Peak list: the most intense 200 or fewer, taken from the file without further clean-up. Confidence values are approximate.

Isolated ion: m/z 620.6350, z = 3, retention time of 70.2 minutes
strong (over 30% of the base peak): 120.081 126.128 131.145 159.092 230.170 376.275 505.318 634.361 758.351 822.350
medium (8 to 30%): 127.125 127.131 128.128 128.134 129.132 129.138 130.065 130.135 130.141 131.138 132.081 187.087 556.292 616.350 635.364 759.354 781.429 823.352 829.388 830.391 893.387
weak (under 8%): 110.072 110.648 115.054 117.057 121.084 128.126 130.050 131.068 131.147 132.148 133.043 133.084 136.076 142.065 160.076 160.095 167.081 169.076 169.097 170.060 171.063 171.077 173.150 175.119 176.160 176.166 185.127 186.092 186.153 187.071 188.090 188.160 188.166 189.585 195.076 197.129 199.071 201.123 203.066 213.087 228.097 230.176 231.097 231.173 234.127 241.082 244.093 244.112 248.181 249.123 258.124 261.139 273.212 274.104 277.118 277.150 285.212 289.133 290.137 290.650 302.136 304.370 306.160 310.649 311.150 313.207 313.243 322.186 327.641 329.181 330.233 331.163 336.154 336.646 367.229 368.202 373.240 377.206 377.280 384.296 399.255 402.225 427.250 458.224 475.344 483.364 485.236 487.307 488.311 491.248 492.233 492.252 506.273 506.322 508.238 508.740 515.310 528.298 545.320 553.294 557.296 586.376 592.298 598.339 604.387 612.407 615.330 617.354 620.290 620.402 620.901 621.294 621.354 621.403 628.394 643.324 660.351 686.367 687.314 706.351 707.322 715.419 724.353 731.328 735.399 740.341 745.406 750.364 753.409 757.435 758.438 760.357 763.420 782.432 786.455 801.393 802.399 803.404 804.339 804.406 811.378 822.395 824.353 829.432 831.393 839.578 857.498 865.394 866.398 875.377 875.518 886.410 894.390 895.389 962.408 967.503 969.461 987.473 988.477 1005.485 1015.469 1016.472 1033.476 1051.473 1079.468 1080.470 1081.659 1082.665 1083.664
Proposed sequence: [TMT6plex]-M[Oxidation]NESDAWFEEK[TMT6plex] (prob. 0.99)
Modifications: a TMT 6/10/11-plex tag on the N-terminus, oxidation on M1 and a TMT 6/10/11-plex tag on K11
Molecular formula: C76[13C]8H124N16[15N]2O27S
Precursor mass error: +1.0 ppm
Matched intensity: 77%
Backbone bonds with an ion: 9 of 10
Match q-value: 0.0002
Precursor neutral mass: 1858.883 Da
Order taken from the database: E3-S4
Explained peaks: W immonium = 159.092, b(5)-CH4SO = 758.351, F immonium = 120.081, tag reporter = 131.145, y(1) = 376.275, y(2) = 505.318, y(3) = 634.361, b(5) = 822.350, tag ion = 230.170, tag reporter = 126.128, b(6)-CH4SO = 829.388, b(6) = 893.387, tag reporter = 131.138, tag reporter = 129.138, y(4) = 781.429, tag reporter = 130.135, b(5)-CH4SO iso1 = 759.354, tag reporter = 127.131, tag reporter = 129.132, tag reporter = 128.134, tag reporter = 127.125, tag reporter = 128.128, tag reporter = 130.141, b(5) iso1 = 823.352, y(3)-H2O = 616.350, y(3) iso1 = 635.364, b(6)-CH4SO iso1 = 830.391, b(3)-CH4SO = 556.292, b(6) iso1 = 894.390, internal FE-CO = 249.123, y(2)-H2O = 487.307, W immonium iso1 = 160.095, y(4) iso1 = 782.432, b(2) = 491.248, y(2) iso1 = 506.322, b(2)-CH4SO = 427.250, y(1) iso1 = 377.280, internal FE = 277.118, b(1) = 377.206, b(4)-CH4SO = 643.324, F immonium iso1 = 121.084, b(5)-CH4SO iso2 = 760.357, tag reporter iso1 = 132.148, b(7)-CH4SO = 1015.469, y(3)-H2O iso1 = 617.354, tag ion iso1 = 231.173, a(6) = 865.394, b(5)-H2O = 804.339, b(7) = 1079.468, b(5) iso2 = 824.353, b(3)-CH4SO iso1 = 557.296, b(4) = 707.322, y(2)-H2O iso1 = 488.311, a(7) = 1051.473, b(6) iso2 = 895.389, b(6)-CH4SO iso2 = 831.393, internal SD = 203.066, tag reporter = 131.147, b(7)-CH4SO iso1 = 1016.472, b(6)-H2O = 875.377, b(2) iso1 = 492.252, internal AW = 258.124, b(7) iso1 = 1080.470, a(3) = 592.298, tag reporter = 128.126, y(5) = 967.503, internal NE = 244.093, y(4)-H2O = 763.420, a(6) iso1 = 866.398, internal SDA = 274.104, internal DA = 187.071

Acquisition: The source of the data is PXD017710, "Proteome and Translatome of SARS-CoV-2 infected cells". Sample organism: Homo sapiens. Human cells were infected with SARS-CoV-2 and their proteome and translatome were profiled at 2, 6, 10 and 24 hours after infection. Samples were multiplexed with TMT labelling, with a bridge channel of control sample, and the pooled multiplex was fractionated by high-pH reversed-phase chromatography. Recorded for this sample: run type: fraction series; material: cells; fraction: 3. Digestion of the proteins employed trypsin. Instrument: Q Exactive HF, HCD.